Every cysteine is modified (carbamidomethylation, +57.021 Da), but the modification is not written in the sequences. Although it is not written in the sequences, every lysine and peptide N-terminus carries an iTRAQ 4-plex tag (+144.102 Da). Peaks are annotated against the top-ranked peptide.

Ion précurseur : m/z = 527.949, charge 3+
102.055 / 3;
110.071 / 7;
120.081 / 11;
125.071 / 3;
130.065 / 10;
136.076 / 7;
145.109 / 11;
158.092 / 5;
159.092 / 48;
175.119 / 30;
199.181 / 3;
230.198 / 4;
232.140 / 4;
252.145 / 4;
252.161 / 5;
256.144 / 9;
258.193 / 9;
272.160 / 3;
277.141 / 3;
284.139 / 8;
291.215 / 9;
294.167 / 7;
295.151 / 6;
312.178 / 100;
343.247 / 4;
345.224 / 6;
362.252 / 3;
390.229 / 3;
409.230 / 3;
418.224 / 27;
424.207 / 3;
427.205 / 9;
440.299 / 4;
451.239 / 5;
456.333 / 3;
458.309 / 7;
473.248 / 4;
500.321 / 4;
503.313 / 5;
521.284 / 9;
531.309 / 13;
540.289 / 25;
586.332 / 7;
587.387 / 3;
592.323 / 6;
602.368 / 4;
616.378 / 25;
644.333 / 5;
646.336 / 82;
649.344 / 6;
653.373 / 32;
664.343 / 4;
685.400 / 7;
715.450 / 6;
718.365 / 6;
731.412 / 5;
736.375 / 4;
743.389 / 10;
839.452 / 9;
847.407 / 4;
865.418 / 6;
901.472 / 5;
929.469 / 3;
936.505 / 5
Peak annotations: immonium H (110.07); tag ion (145.11); y1-NH3 (158.09); immonium W (159.09); y1 (175.12); a1 (230.20); int PW-CO (256.14); b1 (258.19); int PW (284.14); y2-H2O (294.17); y2-NH3 (295.15); y2 (312.18); a2 (390.23); b2 (418.22); y3 (427.21); a3 (503.31); b3 (531.31); y4 (540.29); b4 (646.34); y5 (653.37); b5 (743.39); y6 (839.45); a6 (901.47); b6 (929.47); y7 (936.51)
Best hit: ICIDPWLLDHR (secure, 99%)
Modified residues: only the fixed ones; Theoretical neutral mass: 1580.8255 Da; Explained intensity: 68%; Backbone bonds with an ion: 10 of 10; Stretches of unproven order: none

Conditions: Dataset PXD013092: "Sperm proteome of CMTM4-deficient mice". The origin of the sample is Mus musculus. Experimental condition: material: sperm; itraq mix: Cmtm4 knockout and wild type. Cleaved with trypsin. Instrument: Q Exactive.